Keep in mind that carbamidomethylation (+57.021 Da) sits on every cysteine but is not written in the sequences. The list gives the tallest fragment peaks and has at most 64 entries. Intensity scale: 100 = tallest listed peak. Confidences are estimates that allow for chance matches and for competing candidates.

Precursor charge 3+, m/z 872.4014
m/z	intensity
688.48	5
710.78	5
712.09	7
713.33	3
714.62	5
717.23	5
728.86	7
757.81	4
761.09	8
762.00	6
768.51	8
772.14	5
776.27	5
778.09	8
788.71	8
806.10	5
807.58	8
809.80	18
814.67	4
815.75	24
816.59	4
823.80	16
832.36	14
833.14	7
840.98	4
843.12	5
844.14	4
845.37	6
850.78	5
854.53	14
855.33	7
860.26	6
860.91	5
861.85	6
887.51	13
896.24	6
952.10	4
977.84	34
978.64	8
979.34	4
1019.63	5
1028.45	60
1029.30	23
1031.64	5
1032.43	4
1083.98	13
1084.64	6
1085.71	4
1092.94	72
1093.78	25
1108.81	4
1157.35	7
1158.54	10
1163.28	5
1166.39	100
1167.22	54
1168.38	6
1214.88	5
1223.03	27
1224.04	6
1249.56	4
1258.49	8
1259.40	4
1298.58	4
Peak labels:
ion	m/z
y14²⁺	832.36
y16²⁺	977.84
y17²⁺	1028.45
y18²⁺	1092.94
y19³⁺	778.09
y20²⁺	1223.03
y20³⁺	815.75
y18-H2O²⁺	1083.98
y19²⁺ or b20²⁺	1166.39
Interpretation: VAIFETYQQTDSEFLNDENSHK (0.99)
Modified residues: none; Chemical formula: C114H167N29O42; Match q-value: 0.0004; Protein: protein-serine/threonine phosphatase (KP509_13G081500, A0A8T2TF53); Location: 96-117; Organism: Ceratopteris richardii; Measured neutral mass: 2614.182 Da; Residues whose order the peaks leave open: V1-A2, Y7-Q8, Q9-K22

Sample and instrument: Organism(s): Ceratopteris richardii. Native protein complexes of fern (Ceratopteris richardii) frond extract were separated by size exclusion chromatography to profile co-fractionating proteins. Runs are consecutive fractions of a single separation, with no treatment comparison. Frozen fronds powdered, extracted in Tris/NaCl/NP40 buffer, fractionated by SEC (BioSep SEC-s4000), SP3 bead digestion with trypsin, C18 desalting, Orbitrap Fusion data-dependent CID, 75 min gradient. Protein cleavage by trypsin. The data come from Orbitrap Fusion. Low-resolution MS/MS; allow 0.5 m/z on fragment masses.